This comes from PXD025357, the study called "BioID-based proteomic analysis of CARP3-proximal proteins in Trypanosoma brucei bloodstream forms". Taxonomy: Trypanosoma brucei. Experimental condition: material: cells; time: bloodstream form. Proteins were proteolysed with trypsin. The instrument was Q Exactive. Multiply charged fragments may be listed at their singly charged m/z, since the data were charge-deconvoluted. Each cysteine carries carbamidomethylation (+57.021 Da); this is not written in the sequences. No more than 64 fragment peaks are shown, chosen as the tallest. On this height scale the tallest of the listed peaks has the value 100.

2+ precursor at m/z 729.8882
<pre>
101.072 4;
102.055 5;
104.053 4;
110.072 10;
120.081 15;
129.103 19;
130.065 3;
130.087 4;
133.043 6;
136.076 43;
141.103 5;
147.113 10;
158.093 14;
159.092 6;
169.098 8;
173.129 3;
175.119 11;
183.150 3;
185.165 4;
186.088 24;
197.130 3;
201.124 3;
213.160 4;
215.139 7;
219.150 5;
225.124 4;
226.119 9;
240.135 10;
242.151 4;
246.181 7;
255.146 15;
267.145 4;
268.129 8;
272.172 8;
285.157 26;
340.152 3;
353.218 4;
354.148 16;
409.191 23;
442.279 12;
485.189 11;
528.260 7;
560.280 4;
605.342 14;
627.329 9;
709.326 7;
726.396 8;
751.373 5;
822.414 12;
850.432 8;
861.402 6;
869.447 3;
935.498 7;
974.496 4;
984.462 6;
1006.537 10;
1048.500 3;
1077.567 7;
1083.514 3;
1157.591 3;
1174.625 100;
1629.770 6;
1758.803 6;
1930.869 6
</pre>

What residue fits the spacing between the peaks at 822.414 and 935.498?
They sit 113.084 apart, and that matches leucine or isoleucine (L/I) (residue mass 113.084).

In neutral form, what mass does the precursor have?
(m/z − 1.00728) × 2 = 1457.762 Da.

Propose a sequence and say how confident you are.
NAVPAALLNQYER (confidence 0.99)

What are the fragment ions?
- y10, 1174.625
- imm(Y), 136.076
- b3, 285.157
- b2, 186.088
- a2, 158.093
- y6, 822.414
- y1, 175.119
- internal-PAA, 240.135
- y8, 1006.537
- b3-NH3, 268.129
- internal-PA, 169.098
- y5, 709.326
- y7, 935.498
- y9, 1077.567
- internal-PA-CO, 141.103
- imm(E), 102.055
- internal-PAAL, 353.218
- imm(Q), 101.072
- b3-H2O, 267.145
- internal-VP, 197.130
- y10-NH3, 1157.591

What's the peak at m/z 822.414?
m/z 822.414 corresponds to y6, i.e. the last 6 residues (LNQYER), charge 1+.

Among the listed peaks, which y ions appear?
y1, y5, y6, y7, y8, y9 and y10.

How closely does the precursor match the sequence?
By calculation the m/z is 729.8886, which means an error of -0.6 ppm.